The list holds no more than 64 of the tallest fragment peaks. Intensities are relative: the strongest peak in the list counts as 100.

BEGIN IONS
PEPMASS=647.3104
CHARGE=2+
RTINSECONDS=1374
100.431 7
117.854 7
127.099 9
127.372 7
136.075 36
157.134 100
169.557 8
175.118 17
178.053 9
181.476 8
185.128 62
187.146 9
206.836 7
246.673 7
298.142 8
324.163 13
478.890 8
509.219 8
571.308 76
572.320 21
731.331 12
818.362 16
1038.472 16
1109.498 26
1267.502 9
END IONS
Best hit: AIAGYSC[+57.0215]PPETK
Match confidence: 90%
Other contenders: -
Molecular formula: C56H88N14O19S; Theoretical neutral mass: 1292.6071 Da; Intensity explained: 68%; Bond coverage: 5 of 11
Identified fragments:
157.134  a2
571.308  y5
185.128  b2
136.075  immonium Y
1109.498  y10
1038.472  y9
818.362  y7
731.331  y6

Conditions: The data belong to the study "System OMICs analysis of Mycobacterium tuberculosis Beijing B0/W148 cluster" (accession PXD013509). This one is from Mycobacterium tuberculosis. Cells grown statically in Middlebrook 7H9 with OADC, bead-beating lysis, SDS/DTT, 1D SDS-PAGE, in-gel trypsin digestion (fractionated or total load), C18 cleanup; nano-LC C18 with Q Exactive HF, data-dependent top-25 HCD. Sample conditions: material: cells; medium: Middlebrook 7H9 with OADC; extract: whole-cell lysate, in-gel trypsin digest. The digestion used trypsin.